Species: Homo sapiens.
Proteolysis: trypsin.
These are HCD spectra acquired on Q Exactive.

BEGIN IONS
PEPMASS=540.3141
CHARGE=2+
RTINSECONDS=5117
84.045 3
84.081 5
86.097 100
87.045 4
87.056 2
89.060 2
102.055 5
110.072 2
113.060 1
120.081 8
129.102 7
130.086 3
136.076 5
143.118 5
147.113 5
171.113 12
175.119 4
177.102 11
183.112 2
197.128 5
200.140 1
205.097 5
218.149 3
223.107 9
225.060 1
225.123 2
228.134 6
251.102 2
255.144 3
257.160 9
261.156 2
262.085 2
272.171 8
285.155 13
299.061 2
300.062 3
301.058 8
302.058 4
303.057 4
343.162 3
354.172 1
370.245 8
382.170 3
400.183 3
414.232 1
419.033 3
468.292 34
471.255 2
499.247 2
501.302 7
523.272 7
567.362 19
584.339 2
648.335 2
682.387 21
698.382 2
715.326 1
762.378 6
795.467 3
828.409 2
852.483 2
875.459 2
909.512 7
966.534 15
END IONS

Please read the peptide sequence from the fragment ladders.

For precursor m/z 540.3141 and charge 2+: neutral mass 1078.614 Da.

y-ion ladder, read starting at the C-terminus, from H2O plus a proton (19.018):
y1 175.119: +156.101 = R
y2 272.171: +97.052 = P
y4 468.292: +196.121 = tentatively P + V, order unknown
y5 567.362: +99.070 = V
y6 682.387: +115.025 = D
y7 795.467: +113.080 = L/I
y? 909.512: +114.045 = tentatively N, or G + G
y? 966.534: +57.022 = G
Remaining mass between the last y ion and MH+: 113.09 = L/I

b fragments, read from the N-terminus, starting with one proton (1.007):
b2 171.113: +170.106 = tentatively A + V, or G + L/I, order unknown
b3 228.134: +57.021 = G
b4 285.155: +57.021 = G

These singly charged ions give only part of the sequence: LGGGLDV[196.121]PR. Any L could be I.

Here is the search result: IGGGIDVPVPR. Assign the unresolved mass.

Gap 196.121 -> PV (196.121)
Its calculated mass is 1078.613 Da, and the precursor gives 1078.614.

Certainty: secure, 99%
Fragment assignments:
86.097: imm(L/I)
143.118: a2+
171.113: b2+
175.119: y1+
197.128: int VP
200.140: a3+
228.134: b3+
255.144: y2-NH3+
257.160: a4+
272.171: y2+
285.155: b4+
343.162: int GGID
468.292: y4+
567.362: y5+
682.387: y6+
795.467: y7+
909.512: y9+
966.534: y10+